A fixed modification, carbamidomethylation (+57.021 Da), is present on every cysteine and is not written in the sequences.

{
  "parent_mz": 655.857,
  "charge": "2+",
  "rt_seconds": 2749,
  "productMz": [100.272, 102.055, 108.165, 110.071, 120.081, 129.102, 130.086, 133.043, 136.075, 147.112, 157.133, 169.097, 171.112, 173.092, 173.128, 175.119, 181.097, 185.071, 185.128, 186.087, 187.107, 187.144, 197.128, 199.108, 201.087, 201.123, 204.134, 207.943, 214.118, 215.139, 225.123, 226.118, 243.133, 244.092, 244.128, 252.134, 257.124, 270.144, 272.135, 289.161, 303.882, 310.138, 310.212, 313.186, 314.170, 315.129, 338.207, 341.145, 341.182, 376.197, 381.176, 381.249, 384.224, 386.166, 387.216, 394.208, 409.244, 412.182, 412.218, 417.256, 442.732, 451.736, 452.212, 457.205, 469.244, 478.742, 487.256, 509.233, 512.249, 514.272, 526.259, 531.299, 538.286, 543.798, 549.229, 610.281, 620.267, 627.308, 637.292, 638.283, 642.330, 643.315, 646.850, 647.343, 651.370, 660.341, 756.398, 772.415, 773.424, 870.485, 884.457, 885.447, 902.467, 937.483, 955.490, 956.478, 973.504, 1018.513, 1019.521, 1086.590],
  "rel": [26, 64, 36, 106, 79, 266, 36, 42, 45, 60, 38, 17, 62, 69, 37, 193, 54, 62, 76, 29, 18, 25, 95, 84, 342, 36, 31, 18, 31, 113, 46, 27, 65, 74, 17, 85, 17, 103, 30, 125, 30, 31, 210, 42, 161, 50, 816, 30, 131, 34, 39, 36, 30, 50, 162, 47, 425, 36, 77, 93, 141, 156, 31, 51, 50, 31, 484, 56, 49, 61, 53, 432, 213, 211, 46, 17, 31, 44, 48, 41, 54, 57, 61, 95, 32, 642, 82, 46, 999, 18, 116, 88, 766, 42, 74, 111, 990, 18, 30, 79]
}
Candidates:
1. (-17.03)-QLIAELENKNR (confident)
Calculated monoisotopic mass: 1309.6990 Da | Explained intensity: 77%
Annotated peaks: 175.119 is y1; 289.161 is y2; 417.256 is y3; 531.299 is y4; 660.341 is y5; 773.424 is y6; 387.216 is y6++; 902.467 is y7; 451.736 is y7++; 973.504 is y8; 487.256 is y8++; 1086.590 is y9; 543.798 is y9++; 225.123 is b2; 338.207 is b3; 409.244 is b4; 538.286 is b5; 651.370 is b6; 272.135 is y2-NH3; 514.272 is y4-NH3; 642.330 is y5-H2O; 643.315 is y5-NH3; 756.398 is y6-NH3; 884.457 is y7-H2O; 885.447 is y7-NH3; 442.732 is y7-H2O++; 955.490 is y8-H2O; 956.478 is y8-NH3; 478.742 is y8-NH3++; 197.128 is a2; 310.212 is a3; 381.249 is a4; 646.850 is precursor-H2O++; 647.343 is precursor-NH3++; 157.133 is int IA-CO; 173.092 is int AE-CO; 185.128 is int IA; 201.087 is int AE; 215.139 is int EL-CO; 243.133 is int EL; 244.092 is int EN; 314.170 is int IAE; 102.055 is immonium E

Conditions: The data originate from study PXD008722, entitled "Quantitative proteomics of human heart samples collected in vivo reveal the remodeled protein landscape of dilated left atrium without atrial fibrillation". Derived from Homo sapiens. Conditions of this sample: material: right atrium biopsy; clinical group: mitral valve regurgitation; fraction: 4. enzyme=trypsin. Peptides were fragmented with HCD and the spectra were recorded on Q Exactive.